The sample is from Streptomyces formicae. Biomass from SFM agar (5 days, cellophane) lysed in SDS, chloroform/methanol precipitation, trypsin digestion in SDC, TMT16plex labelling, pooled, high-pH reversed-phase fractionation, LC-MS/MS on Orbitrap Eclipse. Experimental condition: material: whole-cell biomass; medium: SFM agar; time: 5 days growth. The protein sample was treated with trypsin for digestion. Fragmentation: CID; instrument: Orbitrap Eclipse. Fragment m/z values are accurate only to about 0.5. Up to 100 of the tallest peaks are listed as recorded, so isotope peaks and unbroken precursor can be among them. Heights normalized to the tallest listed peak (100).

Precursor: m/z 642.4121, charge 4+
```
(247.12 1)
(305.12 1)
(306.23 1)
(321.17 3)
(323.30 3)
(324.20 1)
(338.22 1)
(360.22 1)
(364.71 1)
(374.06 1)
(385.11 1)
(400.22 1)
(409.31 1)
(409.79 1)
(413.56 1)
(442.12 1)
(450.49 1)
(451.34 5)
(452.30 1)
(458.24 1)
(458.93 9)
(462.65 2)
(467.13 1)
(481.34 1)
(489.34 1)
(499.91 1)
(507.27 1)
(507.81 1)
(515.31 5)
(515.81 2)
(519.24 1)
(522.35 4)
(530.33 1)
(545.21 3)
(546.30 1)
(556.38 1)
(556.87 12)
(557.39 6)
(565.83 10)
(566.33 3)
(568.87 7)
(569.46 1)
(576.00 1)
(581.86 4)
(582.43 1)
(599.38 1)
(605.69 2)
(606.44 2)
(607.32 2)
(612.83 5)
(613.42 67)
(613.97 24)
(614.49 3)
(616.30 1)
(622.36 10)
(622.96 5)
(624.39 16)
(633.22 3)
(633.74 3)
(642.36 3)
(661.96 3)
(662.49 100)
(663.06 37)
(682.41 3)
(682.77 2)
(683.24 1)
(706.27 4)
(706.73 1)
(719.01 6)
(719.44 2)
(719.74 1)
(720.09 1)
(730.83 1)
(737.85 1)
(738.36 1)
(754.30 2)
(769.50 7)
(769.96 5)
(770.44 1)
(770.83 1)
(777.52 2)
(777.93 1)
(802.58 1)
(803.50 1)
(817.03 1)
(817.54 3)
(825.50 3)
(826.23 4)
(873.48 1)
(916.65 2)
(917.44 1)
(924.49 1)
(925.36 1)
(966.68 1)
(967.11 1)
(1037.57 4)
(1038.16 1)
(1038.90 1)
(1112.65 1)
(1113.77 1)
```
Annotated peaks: 451.34 (y1); 452.30 (y1+i); 458.93 (y6^2 or b7^2); 522.35 (y2); 556.87 (b9-H2O^2); 565.83 (b9^2); 613.42 (b10-H2O^2); 622.36 (b10^2); 662.49 (y10^2); 719.01 (y11^2); 769.50 (y12^2)
Candidate: [+304.2071]-IGLGTAVLTLPGRPPALLAK[+304.2071]
Confidence in the match: 99%
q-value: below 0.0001 | From protein: Oxidoreductase (KY5_6677, A0A291QJS7) | Protein positions: 66-85 | Measured neutral mass: 2565.619 Da